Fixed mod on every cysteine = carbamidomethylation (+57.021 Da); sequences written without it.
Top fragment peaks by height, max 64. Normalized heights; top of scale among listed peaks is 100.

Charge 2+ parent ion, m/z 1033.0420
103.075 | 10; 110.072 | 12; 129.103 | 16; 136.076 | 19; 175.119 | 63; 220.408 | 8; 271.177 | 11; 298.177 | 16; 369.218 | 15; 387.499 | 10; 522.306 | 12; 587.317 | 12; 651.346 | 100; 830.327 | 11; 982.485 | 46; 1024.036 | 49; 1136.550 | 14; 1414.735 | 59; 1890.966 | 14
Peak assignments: 136.076 is Y immonium, 175.119 is y1, 271.177 is y2-NH3, 298.177 is b3, 369.218 is b4, 522.306 is y4, 587.317 is b6, 651.346 is y5, 1024.036 is precursor-H2O 2+, 1136.550 is y9, 1414.735 is b13, 1890.966 is b17
Peptide: [+42.0106]-LAAAFAVSRLEQDEYALR, 0.40
Measured neutral mass: 2064.069 Da

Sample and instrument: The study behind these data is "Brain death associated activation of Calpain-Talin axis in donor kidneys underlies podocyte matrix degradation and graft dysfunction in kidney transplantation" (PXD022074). The sample was sourced from Homo sapiens. Experimental condition: run type: fraction series; material: kidney cortex biopsy, pooled; fraction: gel slice 14. Proteolysis: trypsin. Acquired on Q Exactive HF.